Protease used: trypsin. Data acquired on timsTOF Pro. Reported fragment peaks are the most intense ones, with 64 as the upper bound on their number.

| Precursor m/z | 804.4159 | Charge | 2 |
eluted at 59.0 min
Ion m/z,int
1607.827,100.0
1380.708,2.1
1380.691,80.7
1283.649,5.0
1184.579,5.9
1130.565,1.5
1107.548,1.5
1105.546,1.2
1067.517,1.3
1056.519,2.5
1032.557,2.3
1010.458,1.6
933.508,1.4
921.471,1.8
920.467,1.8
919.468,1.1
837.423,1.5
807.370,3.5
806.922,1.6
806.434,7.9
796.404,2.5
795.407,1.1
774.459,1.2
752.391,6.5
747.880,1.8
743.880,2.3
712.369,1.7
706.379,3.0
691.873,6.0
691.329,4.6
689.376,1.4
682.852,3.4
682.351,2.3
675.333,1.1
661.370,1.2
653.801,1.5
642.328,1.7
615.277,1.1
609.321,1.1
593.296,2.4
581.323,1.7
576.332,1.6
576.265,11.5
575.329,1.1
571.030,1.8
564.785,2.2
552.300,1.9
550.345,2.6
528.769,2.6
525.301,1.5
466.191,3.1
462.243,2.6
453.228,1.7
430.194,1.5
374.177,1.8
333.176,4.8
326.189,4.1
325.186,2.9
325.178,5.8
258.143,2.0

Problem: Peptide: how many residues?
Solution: The peptide is 15 residues long.

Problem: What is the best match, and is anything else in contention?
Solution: NLPVGAHLMVENGEK, very strong

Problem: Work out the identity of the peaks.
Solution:
y(2)-H2O+	258.143
b(3)+	325.186
y(3)+	333.176
y(4)-NH3+	430.194
int AHLM	453.228
y(9)++	528.769
int PVGAHL	575.329
y(5)+	576.265
y(12)++	642.328
y(6)+	675.333
b(7)+	689.376
prec-H2O++	795.407
y(8)+	919.468
b(9)+	933.508
b(10)+	1032.557
y(9)+	1056.519
y(11)+	1184.579
y(12)+	1283.649
y(13)+	1380.691
prec+	1607.827

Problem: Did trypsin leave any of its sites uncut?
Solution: Missed sites: 0.

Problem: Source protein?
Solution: DNA-directed RNA polymerase subunit beta' (rpoC, A5FIJ4), residues 1107 to 1121.